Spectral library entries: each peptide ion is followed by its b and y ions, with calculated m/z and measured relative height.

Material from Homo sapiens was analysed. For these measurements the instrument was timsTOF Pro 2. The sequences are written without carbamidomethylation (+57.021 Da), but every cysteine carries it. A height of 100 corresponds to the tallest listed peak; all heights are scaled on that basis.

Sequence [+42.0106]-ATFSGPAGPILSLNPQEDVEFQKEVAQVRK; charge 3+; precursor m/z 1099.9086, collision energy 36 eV
362.171 56 b3
506.225 56 b5
601.378 52 y5
603.277 62 b6
731.336 63 b8
941.473 6 b10
1054.557 100 b11
1079.069 91 y18++
1122.585 92 y19++
1284.195 16 y22++
1312.706 59 y23++
1396.751 52 y25++
1425.261 26 y26++
1468.777 42 y27++

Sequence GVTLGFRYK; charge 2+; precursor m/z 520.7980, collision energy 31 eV
258.145 15 b3
310.176 9 y2
371.229 10 b4
466.277 11 y3
613.346 5 y4
670.367 100 y5
731.420 5 b7
783.451 39 y6
884.499 46 y7
894.483 5 b8

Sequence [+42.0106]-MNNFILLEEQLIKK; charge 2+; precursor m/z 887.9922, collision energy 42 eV
275.208 27 y2
288.101 47 b2
388.292 23 y3
402.144 72 b3
501.376 47 y4
549.213 100 b4
629.434 3 y5
662.297 43 b5
758.477 39 y6
775.381 34 b6
887.520 47 y7
888.465 41 b7
1000.604 11 y8
1017.507 18 b8
1113.688 35 y9
1226.772 50 y10
1274.609 16 b10
1373.840 21 y11
1387.693 15 b11
1487.883 12 y12
1500.777 17 b12

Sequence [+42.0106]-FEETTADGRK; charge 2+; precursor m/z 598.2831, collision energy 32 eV
360.235 41 y3
475.262 41 y4
546.299 53 y5
647.347 22 y6
748.395 38 y7
877.437 100 y8
1006.480 36 y9